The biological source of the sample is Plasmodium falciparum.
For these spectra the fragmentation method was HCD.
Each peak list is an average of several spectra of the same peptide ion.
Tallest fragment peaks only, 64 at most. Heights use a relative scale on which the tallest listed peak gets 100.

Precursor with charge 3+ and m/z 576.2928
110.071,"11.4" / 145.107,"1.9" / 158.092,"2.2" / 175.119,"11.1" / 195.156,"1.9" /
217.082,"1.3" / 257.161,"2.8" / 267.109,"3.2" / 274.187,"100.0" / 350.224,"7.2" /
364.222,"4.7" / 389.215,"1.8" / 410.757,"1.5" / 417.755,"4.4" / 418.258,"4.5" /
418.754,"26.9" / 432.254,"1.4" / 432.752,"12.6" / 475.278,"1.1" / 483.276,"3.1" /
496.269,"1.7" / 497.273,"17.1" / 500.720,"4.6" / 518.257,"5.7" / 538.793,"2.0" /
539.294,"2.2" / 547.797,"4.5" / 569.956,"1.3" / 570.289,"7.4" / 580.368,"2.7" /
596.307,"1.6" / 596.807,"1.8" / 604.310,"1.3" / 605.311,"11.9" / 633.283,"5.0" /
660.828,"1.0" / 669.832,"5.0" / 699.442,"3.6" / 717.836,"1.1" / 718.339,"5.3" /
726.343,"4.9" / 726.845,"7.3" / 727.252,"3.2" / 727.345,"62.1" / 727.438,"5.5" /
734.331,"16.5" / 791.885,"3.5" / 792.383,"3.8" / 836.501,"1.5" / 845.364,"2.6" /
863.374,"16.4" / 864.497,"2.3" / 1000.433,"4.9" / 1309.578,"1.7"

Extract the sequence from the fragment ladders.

With a charge of 3+, the precursor at m/z 576.2928 amounts to 1725.857 Da as a neutral molecule.

From a start of water plus a proton (19.018), the y ions read from the C-terminal end:
y1 175.119: +156.101 = R
y2 274.187: +99.068 = V
y3 389.215: +115.028 = D
y4 518.257: +129.042 = E
y5 633.283: +115.026 = D
y6 734.331: +101.048 = T
y7 863.374: +129.043 = E
y8 1000.433: +137.059 = H
Delta mass, final y ion to intact peptide (MH+): 726.43 = an unassigned stretch

Here is the b series, read from the N-terminus and starting from a proton (1.007):
b2 580.368: +579.361 = possibly K(+144.10) + Y, after taking off the terminal +144.10 (order not shown)
b3 727.438: +147.070 = F
b4 864.497: +137.059 = H

So far the sequence reads [579.361]FHETDEDVR, with masses in place of the unread parts.

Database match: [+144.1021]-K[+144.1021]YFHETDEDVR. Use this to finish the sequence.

579.361: [+144.1021]-K[+144.1021]Y, 579.362 by calculation
Total: 1725.857 Da calculated, 1725.857 Da from the precursor.

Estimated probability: 0.99
Explained peaks: 110.07 = Imm-H | 145.11 = intact tag | 158.09 = y_1-NH3 | 175.12 = y_1 | 217.08 = internal TD | 257.16 = y_2-NH3 | 267.11 = internal HE | 274.19 = y_2 | 364.22 = b_3²⁺ | 389.22 = y_3 | 432.75 = b_4²⁺ | 497.27 = b_5²⁺ | 500.72 = y_8²⁺ | 518.26 = y_4 | 538.79 = b_6-H2O²⁺ | 539.29 = b_6-H2O²⁺ M+1 | 547.80 = b_6²⁺ | 570.29 = p-H2O³⁺ | 580.37 = b_2 | 596.31 = b_7-H2O²⁺ | 596.81 = b_7-H2O²⁺ M+1 | 605.31 = b_7²⁺ | 633.28 = y_5 | 660.83 = b_8-H2O²⁺ | 669.83 = b_8²⁺ | 699.44 = a_3 | 718.34 = b_9-H2O²⁺ | 727.35 = b_9²⁺ | 727.44 = b_3 | 734.33 = y_6 | 836.50 = a_4 | 845.36 = y_7-H2O | 863.37 = y_7 | 864.50 = b_4 | 1000.43 = y_8